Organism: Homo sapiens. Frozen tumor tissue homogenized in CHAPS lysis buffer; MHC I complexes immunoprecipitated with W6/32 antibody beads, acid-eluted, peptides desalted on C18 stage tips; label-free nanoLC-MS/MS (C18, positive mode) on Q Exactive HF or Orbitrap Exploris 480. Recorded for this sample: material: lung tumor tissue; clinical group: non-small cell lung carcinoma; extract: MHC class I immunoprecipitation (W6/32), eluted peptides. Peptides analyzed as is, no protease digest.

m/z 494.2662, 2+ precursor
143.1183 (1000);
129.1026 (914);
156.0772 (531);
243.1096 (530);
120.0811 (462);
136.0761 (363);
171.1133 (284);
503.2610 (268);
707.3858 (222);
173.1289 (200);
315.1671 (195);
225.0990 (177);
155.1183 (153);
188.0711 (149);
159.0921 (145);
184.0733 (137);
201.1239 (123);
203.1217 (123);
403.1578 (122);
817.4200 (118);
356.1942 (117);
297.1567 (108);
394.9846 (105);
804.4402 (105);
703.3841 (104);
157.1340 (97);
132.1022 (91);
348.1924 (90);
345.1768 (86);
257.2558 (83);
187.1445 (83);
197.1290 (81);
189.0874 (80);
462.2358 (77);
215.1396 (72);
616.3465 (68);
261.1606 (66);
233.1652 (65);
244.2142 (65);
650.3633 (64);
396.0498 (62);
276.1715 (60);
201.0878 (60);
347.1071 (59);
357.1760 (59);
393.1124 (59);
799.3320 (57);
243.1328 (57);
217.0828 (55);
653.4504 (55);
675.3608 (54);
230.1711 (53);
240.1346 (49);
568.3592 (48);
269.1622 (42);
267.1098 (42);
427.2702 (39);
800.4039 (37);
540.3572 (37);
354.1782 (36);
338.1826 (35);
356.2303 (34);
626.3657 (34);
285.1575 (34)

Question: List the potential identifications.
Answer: AVNSIFLSH
Certainty: 99%

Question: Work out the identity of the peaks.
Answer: 156.08 is y1 | 243.11 is y2 | 356.19 is y3 | 503.26 is y4 | 616.35 is y5 | 703.38 is y6 | 817.42 is y7 | 171.11 is b2 | 285.16 is b3 | 225.10 is y2-H2O | 338.18 is y3-H2O | 243.13 is y4-H2O++ | 354.18 is b4-H2O | 143.12 is a2 | 173.13 is int(SI-CO) | 201.12 is int(SI) | 233.17 is int(IF-CO) | 261.16 is int(IF) | 297.16 is int(NSI-H2O) | 315.17 is int(NSI) | 348.19 is int(SIF) | 462.24 is int(NSIF) | 120.08 is imm(F)

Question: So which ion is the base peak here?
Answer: The peak at m/z 143.1183 is assigned to a2, which represents the first 2 residues (AV), charge 1+, minus CO.

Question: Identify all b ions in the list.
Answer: b2 and b3.

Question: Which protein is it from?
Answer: Adhesion G protein-coupled receptor E5 (ADGRE5, P48960), residues 444 to 452.